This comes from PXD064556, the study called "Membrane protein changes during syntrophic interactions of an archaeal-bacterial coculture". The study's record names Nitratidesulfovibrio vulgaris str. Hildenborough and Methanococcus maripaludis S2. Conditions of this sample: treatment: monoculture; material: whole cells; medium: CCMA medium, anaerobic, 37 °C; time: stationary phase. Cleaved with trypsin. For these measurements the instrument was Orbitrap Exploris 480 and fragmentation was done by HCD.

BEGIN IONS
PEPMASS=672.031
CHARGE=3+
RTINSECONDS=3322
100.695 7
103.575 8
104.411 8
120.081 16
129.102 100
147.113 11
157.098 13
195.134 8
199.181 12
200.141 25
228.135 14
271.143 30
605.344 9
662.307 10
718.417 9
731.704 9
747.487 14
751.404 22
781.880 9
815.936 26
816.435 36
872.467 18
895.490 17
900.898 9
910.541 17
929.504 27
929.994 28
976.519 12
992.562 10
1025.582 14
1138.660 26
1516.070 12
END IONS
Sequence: GVNLEDTFLDYVFRVVK
Confidence in the match: 0.99
PTMs: none | Molecular formula: C94H144N22O27 | Matched intensity: 70% | Protein: Putative proliferating-cell nucleolar antigen (MMP1126, Q6LY65) | Position in protein: 54-70 | Neutral mass: 2013.071 Da
Peak identities:
147.113	y1 +K
747.487	y6
910.541	y7 +Y
1025.582	y8 +D
1138.660	y9 +L
751.404	y12++ +DTF
815.936	y13++ +E
872.467	y14++ +L
929.504	y15++ +N
157.098	b2 +GV
271.143	b3 +N
129.102	a2
200.141	internal NL-CO
228.135	internal NL
120.081	imm(F)
816.435	y13++ isotope